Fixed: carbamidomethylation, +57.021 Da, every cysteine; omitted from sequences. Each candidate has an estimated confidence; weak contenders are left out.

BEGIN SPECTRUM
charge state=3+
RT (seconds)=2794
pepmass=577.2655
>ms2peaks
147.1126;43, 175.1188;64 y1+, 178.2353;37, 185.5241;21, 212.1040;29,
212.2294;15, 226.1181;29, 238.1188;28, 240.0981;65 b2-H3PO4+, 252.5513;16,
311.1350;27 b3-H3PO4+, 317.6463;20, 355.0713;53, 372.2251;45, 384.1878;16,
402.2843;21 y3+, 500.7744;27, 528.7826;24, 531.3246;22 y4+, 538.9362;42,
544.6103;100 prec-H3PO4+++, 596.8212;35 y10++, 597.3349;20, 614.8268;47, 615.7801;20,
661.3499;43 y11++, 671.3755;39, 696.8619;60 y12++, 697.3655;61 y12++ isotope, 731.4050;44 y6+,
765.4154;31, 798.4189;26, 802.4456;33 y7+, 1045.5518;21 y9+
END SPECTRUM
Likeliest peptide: [Acetyl]-S[Phospho]QAEFDKAAEEVKR
Confidence in the match: 0.99
Also possible: -
Matched intensity: 49% | Bond coverage: 9 of 13 | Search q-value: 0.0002 | Measured neutral mass: 1728.775 Da | Order not shown by the fragments: S1-Q2, D6-K7, A9-E10, V12-K13

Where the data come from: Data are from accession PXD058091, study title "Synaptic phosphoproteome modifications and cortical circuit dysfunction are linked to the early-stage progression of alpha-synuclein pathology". The analysed material came from Mus musculus. Recorded for this sample: strain: C57; material: sensorimotor cortex homogenate; treatment: alpha-synuclein preformed fibrils; time: 3 months post-injection; extract: phosphopeptide enrichment (PolyMAC). Enzymatic digestion was performed using trypsin. Fragment spectra were generated by HCD and measured on Orbitrap Fusion Lumos.